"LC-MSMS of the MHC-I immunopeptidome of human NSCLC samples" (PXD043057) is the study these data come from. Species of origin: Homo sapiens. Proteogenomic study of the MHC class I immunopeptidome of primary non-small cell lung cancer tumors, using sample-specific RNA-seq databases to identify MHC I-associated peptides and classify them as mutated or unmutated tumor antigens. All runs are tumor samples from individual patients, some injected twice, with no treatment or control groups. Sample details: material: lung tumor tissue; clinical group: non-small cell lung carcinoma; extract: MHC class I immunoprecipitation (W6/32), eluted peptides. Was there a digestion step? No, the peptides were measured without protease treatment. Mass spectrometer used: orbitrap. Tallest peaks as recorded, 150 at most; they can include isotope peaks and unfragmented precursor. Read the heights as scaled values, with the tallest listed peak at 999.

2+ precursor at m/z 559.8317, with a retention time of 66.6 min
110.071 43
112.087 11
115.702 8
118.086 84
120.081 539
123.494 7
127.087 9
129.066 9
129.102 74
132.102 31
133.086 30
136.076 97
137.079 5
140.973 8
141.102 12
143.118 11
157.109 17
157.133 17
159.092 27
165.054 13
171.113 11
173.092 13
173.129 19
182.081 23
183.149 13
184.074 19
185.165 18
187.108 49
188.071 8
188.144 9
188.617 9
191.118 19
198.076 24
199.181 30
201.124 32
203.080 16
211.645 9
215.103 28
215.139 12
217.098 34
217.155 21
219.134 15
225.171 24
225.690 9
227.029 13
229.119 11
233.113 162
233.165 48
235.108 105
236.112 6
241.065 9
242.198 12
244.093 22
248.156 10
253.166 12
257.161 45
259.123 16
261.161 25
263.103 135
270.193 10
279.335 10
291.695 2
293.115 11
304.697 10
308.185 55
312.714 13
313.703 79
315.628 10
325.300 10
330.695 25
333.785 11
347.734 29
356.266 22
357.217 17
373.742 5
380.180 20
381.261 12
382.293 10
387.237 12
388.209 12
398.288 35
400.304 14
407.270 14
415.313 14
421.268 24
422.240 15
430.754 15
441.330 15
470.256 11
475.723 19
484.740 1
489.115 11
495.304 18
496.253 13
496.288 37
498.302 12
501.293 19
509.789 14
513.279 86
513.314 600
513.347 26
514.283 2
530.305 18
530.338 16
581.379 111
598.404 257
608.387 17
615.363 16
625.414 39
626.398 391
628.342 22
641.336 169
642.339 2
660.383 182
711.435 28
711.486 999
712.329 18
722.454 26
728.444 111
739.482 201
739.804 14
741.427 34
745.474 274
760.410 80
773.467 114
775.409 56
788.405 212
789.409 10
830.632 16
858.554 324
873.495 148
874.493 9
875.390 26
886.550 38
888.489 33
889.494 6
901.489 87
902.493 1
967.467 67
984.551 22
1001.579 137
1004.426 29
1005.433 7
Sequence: RLKDIIFDV (confident, 99%)
PTMs: none; Error: -0.6 ppm; Explained intensity: 52%; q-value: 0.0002; Organism: Homo sapiens; Observed mass: 1117.649 Da; Stretches of unproven order: R1-L2
Fragment matches: y1 +V = 118.086 | y2 +D = 233.113 | y3 +F = 380.180 | b2 +RL = 270.193 | b3 +K = 398.288 | b4 +D = 513.314 | b4++ = 257.161 | b5 +I = 626.398 | b5++ = 313.703 | b6 +I = 739.482 | b7 +F = 886.550 | b8 +D = 1001.579 | b8++ = 501.293 | y2-H2O = 215.103 | b2-NH3 = 253.166 | b3-NH3 = 381.261 | b4-H2O = 495.304 | b4-NH3 = 496.288 | b4-H2O++ = 248.156 | b5-H2O = 608.387 | b5-H2O++ = 304.697 | b6-NH3 = 722.454 | b8-NH3 = 984.551 | a2 = 242.198 | a5 = 598.404 | a6 = 711.486 | a7 = 858.554 | immonium R-NH3 = 112.087 | immonium F = 120.081
Apparently also in the isolation window: RQIDQFLVV (2+, m/z 559.32): y2 = 217.155 | b4 = 513.279 | b5 = 641.336 | b6 = 788.405 | b7 = 901.489